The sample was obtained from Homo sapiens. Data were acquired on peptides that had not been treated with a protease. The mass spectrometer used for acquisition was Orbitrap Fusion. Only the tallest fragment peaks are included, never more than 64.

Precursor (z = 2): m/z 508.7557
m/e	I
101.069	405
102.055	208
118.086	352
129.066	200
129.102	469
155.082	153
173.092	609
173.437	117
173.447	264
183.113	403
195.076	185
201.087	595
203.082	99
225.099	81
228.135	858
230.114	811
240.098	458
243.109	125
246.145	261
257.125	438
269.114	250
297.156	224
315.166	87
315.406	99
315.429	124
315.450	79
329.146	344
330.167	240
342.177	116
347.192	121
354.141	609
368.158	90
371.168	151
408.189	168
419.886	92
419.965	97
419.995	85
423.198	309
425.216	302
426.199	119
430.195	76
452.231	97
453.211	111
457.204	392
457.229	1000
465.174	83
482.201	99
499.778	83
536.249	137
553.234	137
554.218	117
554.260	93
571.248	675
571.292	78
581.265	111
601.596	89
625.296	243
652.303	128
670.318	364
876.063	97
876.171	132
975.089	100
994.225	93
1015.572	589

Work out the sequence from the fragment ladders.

From precursor m/z 508.7557 and charge 2+, the neutral mass comes to 1015.497 Da.

y series (read from the C-terminus; start 19.018, water plus a proton):
y1 118.086: +99.068 = V
y2 246.145: +128.059 = Q
y3 347.192: +101.047 = T
Remainder from the last y ion to MH+: 669.31 = unidentified residues

b series | from N-terminus | start H+ (1.007):
b2 201.087: +200.080 = a gap that may be A + E, or C + P (this step gives no order)
b3 329.146: +128.059 = Q
b4 457.204: +128.058 = Q
b5 571.248: +114.044 = N
b6 670.318: +99.070 = V
Last b ion to MH+ minus water: 328.18 = unidentified residues

Reading, N- to C-terminus: [gap 200.080]QQNVTQV (unresolved stretches are given as masses).

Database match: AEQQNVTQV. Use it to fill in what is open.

200.080 Da is AE, whose residues add up to 200.080.
Peptide mass: 1015.493 Da (calculated).

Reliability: confident, 99%
Peak labels:
102.055	E immonium
118.086	y1
173.092	a2
201.087	b2
228.135	y2-H2O
246.145	y2
297.156	internal-NVT-H2O
315.166	internal-NVT
329.146	b3
330.167	y3-NH3
342.177	internal-QNV
347.192	y3
371.168	internal-QQN
457.204	b4
553.234	b5-H2O
554.218	b5-NH3
571.248	b5
652.303	b6-H2O
670.318	b6